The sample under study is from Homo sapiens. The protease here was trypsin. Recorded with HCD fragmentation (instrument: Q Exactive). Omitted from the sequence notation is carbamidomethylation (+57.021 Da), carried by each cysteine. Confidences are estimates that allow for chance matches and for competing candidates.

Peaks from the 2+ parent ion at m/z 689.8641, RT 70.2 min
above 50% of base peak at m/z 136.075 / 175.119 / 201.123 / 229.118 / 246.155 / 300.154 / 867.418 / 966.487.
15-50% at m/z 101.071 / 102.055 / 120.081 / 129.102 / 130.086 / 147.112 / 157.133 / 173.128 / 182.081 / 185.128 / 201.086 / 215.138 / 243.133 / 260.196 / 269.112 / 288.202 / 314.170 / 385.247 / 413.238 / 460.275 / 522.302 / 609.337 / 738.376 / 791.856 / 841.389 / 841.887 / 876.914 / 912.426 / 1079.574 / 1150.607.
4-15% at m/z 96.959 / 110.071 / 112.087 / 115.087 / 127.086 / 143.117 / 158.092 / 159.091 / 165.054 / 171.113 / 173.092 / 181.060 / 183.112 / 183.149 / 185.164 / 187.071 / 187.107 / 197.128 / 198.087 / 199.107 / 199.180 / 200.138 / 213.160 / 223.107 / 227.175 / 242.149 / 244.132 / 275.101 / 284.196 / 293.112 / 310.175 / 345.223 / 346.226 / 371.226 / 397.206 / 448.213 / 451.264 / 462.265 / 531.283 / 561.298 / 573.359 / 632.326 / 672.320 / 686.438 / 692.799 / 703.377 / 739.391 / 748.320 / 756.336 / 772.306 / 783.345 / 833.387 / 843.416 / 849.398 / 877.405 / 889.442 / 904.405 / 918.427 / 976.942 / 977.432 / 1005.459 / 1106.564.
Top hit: VEALVEESSFLR [0.99]
Modified residues: none
Molecular formula: C61H99N15O21
Precursor error: -0.3 ppm
Explained intensity: 41%
Cleavages seen: 9 of 11
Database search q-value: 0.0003
Source protein: Keratin, type II cuticular Hb5 (KRT85, P78386)
Location: 246-257
Protein's organism: Homo sapiens
Specificity: one end was not made by the enzyme
Annotation: {"Imm-E": 102.055, "Imm-R-NH3": 112.087, "Imm-F": 120.081, "y1-NH3": 158.092, "y1": 175.119, "a2": 201.123, "b2": 229.118, "int. ALV": 284.196, "y2": 288.202, "b3": 300.154, "int. EAL": 314.170, "b4": 413.238, "y4": 522.302, "y9-H2O 2+": 531.283, "y5": 609.337, "y6": 738.376, "y7": 867.418, "y8": 966.487, "y9": 1079.574, "y10": 1150.607}